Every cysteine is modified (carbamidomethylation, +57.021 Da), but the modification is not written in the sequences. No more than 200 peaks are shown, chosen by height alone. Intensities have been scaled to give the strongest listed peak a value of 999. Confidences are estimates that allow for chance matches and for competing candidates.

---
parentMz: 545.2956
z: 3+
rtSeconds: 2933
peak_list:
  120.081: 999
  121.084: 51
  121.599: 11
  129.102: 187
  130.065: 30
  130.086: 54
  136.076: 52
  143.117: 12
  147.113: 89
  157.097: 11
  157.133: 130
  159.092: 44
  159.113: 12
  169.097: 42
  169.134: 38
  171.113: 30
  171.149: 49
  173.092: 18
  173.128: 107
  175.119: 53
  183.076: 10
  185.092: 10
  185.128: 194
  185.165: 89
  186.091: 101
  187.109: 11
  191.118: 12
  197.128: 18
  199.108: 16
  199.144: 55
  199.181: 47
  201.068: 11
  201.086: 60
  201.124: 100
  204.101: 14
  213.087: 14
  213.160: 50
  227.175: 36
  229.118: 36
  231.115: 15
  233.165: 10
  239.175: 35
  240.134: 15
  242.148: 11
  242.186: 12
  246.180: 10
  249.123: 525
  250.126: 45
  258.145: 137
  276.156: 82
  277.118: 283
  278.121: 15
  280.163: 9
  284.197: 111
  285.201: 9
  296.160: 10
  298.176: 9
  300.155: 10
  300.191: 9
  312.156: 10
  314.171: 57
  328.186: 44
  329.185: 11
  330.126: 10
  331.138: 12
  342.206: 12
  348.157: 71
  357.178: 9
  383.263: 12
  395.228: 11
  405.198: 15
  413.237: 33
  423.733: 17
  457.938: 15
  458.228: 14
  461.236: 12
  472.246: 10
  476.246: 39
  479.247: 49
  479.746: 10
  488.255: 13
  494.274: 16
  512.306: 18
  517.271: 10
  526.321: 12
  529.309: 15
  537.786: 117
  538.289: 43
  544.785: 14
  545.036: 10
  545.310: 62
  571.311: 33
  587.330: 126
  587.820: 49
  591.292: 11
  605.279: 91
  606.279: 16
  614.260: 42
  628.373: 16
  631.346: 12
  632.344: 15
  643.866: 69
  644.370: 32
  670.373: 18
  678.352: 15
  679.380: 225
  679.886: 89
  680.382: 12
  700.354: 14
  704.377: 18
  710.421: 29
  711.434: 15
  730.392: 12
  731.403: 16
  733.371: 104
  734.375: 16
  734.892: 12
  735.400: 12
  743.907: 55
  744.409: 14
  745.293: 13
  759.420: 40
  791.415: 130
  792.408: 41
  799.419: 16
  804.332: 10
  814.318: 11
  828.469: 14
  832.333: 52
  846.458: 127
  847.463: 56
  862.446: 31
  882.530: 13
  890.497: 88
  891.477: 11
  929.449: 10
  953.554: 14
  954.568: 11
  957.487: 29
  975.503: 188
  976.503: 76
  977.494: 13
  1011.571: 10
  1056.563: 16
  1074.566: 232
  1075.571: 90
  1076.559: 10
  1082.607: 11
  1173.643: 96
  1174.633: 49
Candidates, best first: {"FDALLVELKEAEQ[+0.9840]K": "high"}
PTMs: deamidation on Q13 | Formula: C74H120N16O25 | Calculated mass: 1632.8611 Da | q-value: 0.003 | Order not shown by the fragments: D2-L5, E10-A11
Explained peaks: 120.081 Imm-F; 121.084 Imm-F isotope; 129.102 y1-18; 130.086 y1-17; 147.113 y1; 258.145 y2-18; 276.156 y2; 300.155 internal DAL; 329.185 internal KEA; 342.206 internal LVE; 405.198 y3; 413.237 internal DALL; 423.733 y7^2; 458.228 y4-18; 479.247 y8-18^2; 479.746 y8-18^2 isotope; 488.255 y8^2; 537.786 y9^2; 538.289 y9^2 isotope; 571.311 b10-17^2; 605.279 y5; 606.279 y5 isotope; 733.371 y6; 734.375 y6 isotope; 734.892 y13-18^2; 735.400 y13-18^2 isotope; 743.907 y13^2; 744.409 y13^2 isotope; 846.458 y7; 847.463 y7 isotope; 957.487 y8-18; 975.503 y8; 976.503 y8 isotope; 1056.563 y9-18; 1074.566 y9; 1075.571 y9 isotope

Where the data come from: Cleaved with trypsin. Spectra were acquired on Q Exactive HF.